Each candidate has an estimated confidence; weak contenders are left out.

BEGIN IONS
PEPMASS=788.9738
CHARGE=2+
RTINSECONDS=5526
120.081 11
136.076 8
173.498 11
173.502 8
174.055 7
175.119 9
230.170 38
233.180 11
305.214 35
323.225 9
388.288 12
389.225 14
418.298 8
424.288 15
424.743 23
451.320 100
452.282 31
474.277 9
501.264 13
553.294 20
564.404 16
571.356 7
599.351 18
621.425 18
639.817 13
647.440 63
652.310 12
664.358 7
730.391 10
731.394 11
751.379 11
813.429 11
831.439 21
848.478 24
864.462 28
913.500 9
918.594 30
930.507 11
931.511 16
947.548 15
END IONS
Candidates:
1) (+304.21)-FFMTVPVK(+304.21)	0.98
Molecular formula: C64[13C]14H123N11[15N]4O16S
Theoretical neutral mass: 1575.9344 Da
Intensity explained: 43%
Bonds covered: 6 of 7
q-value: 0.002
Precursor neutral mass: 1575.933 Da
Order not fixed by the main ion series: P6-V7
Explained peaks: 451.320 is y1, 647.440 is y3, 452.282 is b1, 599.351 is b2, 730.391 is b3, 831.439 is b4, 930.507 is b5, 813.429 is b4-18, 571.356 is a2, 120.081 is F immonium, 305.214 is intact tag

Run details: The sample was prepared from Rattus norvegicus. The sample: material: whole brain. Proteolytic enzyme: trypsin. The measurements used Orbitrap Fusion as the mass spectrometer and HCD for fragmentation.